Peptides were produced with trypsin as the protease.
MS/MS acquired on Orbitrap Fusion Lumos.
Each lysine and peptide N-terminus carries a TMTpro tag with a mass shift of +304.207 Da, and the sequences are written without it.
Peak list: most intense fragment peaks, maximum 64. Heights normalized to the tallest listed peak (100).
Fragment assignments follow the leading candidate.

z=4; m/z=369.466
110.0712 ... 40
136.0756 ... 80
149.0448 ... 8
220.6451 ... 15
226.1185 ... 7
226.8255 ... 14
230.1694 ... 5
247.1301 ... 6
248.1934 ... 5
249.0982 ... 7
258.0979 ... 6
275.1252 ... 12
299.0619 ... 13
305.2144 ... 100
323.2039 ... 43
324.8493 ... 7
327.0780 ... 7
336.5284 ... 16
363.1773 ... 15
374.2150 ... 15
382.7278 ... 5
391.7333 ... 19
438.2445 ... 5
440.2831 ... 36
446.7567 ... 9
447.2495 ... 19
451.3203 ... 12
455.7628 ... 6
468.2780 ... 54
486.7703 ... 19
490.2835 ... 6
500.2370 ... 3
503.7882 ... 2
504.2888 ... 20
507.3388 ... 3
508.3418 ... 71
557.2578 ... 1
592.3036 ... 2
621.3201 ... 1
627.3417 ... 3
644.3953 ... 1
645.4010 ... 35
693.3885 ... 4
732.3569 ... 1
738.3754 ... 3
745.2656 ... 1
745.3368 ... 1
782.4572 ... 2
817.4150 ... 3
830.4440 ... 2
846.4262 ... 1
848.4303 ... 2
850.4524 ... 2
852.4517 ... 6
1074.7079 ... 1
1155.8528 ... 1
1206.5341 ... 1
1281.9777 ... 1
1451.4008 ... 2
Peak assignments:
| m/z | ion |
|---|---|
| 451.3203 | y1 |
| 508.3418 | y2 |
| 645.4010 | y3 |
| 323.2039 | y3++ |
| 782.4572 | y4 |
| 391.7333 | y4++ |
| 455.7628 | y5++ |
| 504.2888 | y6++ |
| 336.5284 | y6+++ |
| 468.2780 | b1 |
| 693.3885 | b3 |
| 830.4440 | b4 |
| 447.2495 | y5-NH3++ |
| 440.2831 | a1 |
| 226.1185 | internal PQ |
| 247.1301 | internal HH-CO |
| 275.1252 | internal HH |
| 363.1773 | internal PQH |
| 500.2370 | internal PQHH |
| 557.2578 | internal PQHHG |
| 110.0712 | imm. H |
| 136.0756 | imm. Y |
| 305.2144 | cleaved tag |
Best candidate: YPQHHGK - 0.99
PTMs: only the fixed ones | Calculated monoisotopic mass: 1473.8338 Da | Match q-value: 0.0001 | Residues the ladder does not order: none